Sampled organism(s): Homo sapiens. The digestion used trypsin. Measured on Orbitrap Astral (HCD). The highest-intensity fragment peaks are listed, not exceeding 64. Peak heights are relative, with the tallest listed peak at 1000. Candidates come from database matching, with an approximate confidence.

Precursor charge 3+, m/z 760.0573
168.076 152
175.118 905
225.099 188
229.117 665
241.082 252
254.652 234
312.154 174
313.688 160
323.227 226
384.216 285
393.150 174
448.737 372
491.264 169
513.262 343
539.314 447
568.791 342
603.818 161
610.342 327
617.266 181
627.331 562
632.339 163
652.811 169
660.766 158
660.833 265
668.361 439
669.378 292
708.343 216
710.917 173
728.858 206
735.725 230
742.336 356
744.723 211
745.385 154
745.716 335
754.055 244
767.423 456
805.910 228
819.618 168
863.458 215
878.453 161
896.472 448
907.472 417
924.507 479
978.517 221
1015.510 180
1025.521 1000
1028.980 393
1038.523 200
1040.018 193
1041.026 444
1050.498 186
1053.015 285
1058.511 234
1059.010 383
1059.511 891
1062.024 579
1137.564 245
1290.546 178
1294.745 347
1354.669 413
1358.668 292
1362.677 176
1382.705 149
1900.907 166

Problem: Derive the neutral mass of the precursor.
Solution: 2277.150 Da = 3 × (m/z − 1.00728).

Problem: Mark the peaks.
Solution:
b6: 1025.52
y1: 175.12
y11^2: 627.33
y8: 924.51
b4: 767.42
b5: 896.47
b2: 539.31
b3: 668.36
y8-17: 907.47
b9: 1354.67
y10-18^2: 568.79
y10-17: 1137.56
prec-18^3: 754.06
y4-17^2: 254.65
y14^2: 805.91
b5-18: 878.45
y5^2: 313.69
y12: 1382.71

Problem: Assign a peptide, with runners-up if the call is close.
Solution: [TMTpro]-SFEVEEVETPNSTPPRR 0.99

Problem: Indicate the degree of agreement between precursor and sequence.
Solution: The error is -2.7 ppm relative to the theoretical m/z of 760.0593.

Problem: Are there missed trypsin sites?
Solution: 1 in total, after R16.

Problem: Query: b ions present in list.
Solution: b2, b3, b4, b5, b6 and b9.

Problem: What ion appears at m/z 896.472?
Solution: mz=896.472; ion=b5; description=the first 5 residues (SFEVE), charge 1+